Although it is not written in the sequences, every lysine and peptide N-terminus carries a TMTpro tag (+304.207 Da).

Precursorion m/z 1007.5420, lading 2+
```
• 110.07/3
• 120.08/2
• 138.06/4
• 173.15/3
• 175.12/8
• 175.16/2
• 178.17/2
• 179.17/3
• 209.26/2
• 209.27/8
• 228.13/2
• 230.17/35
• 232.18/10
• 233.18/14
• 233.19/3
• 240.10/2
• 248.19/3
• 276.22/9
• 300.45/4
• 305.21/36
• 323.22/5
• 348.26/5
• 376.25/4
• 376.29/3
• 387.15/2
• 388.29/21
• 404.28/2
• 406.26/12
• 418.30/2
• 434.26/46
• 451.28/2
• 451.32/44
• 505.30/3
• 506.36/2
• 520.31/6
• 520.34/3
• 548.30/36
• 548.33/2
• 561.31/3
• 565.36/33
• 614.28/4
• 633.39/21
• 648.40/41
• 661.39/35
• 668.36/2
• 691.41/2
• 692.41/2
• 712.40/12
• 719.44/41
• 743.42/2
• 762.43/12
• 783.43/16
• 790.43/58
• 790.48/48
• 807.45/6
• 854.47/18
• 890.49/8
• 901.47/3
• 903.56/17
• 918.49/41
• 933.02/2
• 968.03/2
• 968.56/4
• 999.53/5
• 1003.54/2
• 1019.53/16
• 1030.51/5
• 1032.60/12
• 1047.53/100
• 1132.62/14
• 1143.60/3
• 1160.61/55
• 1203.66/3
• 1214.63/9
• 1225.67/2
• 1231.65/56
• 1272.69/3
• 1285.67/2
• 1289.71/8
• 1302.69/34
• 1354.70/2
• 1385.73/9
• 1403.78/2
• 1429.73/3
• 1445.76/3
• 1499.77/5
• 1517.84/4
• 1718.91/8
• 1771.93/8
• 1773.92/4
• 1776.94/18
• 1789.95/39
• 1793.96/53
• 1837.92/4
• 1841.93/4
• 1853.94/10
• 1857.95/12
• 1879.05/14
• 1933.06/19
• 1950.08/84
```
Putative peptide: ENLEQEIAAM(ox)NK
Certainty: very high, 99%
Molecular formula: C73[13C]14H146N18[15N]4O29S
Precursor error: -0.2 ppm
Intensity explained: 64%
Bonds covered: 11 of 11
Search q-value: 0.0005
From protein: Mitofusin-2 (MFN2, O95140)
Residues: 708-719
Observed mass: 2013.069 Da
Peak labels:
  451.32 y1 +K
  565.36 y2 +N
  712.40 y3 +M(ox)
  783.43 y4 +A
  854.47 y5 +A
  434.26 b1 +E
  548.30 b2 +N
  661.39 b3 +L
  790.43 b4 +E
  918.49 b5 +Q
  1047.53 b6 +E
  1160.61 b7 +I
  1231.65 b8 +A
  1302.69 b9 +A
  548.33 y2-NH3
  648.40 y3-CH4SO
  719.44 y4-CH4SO
  790.48 y5-CH4SO
  903.56 y6-CH4SO
  1032.60 y7-CH4SO
  1289.71 y9-CH4SO
  1030.51 b6-NH3
  1214.63 b8-NH3
  1385.73 b10-CH4SO
  1499.77 b11-CH4SO
  406.26 a1
  520.31 a2
  633.39 a3
  762.43 a4
  890.49 a5
  1019.53 a6
  1132.62 a7
  1203.66 a8
  228.13 internal NL
  387.15 internal EQE
  305.21 whole tag

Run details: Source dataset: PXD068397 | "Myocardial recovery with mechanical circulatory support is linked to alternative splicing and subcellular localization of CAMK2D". Sample: Homo sapiens. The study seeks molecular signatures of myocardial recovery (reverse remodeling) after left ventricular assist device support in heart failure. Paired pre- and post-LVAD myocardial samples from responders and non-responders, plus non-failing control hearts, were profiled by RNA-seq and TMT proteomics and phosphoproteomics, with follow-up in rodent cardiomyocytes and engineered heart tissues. Digestion of the proteins employed trypsin. What were the spectra measured on? Q Exactive HF-X. Peaks come from MaxQuant's processed lists, in which most multiply charged fragments are given as 1+.